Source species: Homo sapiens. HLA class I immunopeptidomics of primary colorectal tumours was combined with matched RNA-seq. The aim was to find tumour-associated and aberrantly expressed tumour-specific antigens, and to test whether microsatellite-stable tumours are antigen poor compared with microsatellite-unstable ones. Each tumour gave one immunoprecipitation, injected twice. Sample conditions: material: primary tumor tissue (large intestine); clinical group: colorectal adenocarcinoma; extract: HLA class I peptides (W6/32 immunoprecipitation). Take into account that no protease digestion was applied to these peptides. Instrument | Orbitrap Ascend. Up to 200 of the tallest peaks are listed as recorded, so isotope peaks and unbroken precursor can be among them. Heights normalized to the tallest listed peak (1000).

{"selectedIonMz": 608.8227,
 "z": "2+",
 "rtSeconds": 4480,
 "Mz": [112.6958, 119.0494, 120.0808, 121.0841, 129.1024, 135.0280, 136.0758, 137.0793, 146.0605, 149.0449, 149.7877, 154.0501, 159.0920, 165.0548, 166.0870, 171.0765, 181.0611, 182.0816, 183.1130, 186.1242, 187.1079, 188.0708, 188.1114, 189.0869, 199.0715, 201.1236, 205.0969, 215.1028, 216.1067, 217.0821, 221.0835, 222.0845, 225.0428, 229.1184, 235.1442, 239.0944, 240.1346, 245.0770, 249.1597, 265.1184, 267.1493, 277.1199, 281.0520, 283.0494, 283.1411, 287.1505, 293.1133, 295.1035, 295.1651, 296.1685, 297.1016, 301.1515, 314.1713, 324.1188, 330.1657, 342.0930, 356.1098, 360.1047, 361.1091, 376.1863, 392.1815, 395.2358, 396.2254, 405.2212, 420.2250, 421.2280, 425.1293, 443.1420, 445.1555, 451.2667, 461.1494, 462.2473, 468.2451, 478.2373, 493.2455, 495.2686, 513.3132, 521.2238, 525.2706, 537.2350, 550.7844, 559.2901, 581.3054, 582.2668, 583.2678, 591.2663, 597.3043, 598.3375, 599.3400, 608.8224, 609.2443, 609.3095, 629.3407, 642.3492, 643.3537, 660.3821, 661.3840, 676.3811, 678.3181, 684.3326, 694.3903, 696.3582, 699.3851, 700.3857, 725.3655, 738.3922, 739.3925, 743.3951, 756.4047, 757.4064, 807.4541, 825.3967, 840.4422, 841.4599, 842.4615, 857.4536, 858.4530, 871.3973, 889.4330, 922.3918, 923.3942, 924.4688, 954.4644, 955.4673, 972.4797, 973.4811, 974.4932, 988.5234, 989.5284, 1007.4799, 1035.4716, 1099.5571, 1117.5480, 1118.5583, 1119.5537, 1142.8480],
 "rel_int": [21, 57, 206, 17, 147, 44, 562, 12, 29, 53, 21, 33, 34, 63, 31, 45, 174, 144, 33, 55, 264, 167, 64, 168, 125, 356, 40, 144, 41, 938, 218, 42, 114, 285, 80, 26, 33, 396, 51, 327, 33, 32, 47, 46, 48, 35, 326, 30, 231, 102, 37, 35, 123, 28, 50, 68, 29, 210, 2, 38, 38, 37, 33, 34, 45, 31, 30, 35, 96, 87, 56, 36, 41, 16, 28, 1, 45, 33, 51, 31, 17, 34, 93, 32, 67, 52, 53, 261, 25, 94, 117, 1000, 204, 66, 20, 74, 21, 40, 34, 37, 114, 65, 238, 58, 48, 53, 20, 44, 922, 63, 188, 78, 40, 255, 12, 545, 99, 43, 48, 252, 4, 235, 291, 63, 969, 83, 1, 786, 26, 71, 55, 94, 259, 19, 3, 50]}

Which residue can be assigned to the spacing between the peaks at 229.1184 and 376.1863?
The spacing of 147.0679 matches phenylalanine (F), whose residue mass is 147.0684.

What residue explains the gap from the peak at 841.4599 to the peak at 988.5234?
Peak-to-peak difference 147.0635; matches phenylalanine (F), residue mass 147.0684.

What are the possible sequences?
VEFFIRDKY (confidence 0.99)

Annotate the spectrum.
y1 (182.0816); y4 (581.3054); y5 (694.3903); y6 (841.4599); y7 (988.5234); y8 2+ (559.2901); b2 (229.1184); b3 (376.1863); y5-H2O (676.3811); y8-H2O (1099.5571); a2 (201.1236); precursor 2+ (608.8224); IRDK internal (513.3132); imm F (120.0808); imm Y (136.0758); imm F isotope (121.0841); imm Y isotope (137.0793); y6 isotope (842.4615); y7 isotope (989.5284)
Likely co-fragmented peptide: DEDTGTFRIY/2 at m/z 608.78, with b2 (245.0770); y2 (295.1651); b3 (360.1047); y3 (451.2667); b4 (461.1494); y4 (598.3375); y5 (699.3851); y6 (756.4047); y7 (857.4536); b8 (922.3918); y8 (972.4797); b9 (1035.4716)